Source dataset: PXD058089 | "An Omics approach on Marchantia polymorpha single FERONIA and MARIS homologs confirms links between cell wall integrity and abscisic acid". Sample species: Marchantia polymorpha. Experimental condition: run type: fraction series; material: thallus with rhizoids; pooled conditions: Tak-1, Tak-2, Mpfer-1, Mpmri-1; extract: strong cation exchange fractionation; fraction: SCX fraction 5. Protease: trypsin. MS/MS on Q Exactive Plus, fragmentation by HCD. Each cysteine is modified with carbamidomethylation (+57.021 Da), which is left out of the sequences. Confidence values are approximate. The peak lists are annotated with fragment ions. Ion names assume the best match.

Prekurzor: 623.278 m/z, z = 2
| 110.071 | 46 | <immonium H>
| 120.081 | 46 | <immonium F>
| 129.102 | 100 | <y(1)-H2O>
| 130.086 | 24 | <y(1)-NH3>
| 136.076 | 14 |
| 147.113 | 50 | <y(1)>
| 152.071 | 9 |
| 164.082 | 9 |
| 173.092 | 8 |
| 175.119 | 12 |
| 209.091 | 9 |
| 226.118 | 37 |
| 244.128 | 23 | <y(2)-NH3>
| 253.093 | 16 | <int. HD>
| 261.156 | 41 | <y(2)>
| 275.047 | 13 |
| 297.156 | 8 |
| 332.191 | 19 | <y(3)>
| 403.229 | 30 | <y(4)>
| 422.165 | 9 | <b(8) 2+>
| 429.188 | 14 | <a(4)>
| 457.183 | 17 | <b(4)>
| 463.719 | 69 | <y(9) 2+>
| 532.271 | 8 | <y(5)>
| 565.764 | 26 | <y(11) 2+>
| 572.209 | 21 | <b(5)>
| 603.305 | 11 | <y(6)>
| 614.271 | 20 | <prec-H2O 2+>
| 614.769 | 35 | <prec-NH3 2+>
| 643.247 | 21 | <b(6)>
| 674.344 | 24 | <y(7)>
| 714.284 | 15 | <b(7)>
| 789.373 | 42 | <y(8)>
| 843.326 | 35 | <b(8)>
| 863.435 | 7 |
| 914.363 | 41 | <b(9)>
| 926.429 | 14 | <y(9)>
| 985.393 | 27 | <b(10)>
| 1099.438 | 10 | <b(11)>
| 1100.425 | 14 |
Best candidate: N[Deamidated]GFHDAAEAANK
Match confidence: very strong, 99%
Elemental formula: C52H76N16O20 | Calculated mass: 1244.5422 Da | Bonds covered: 10 of 11 | Residues the ladder does not order: G2-F3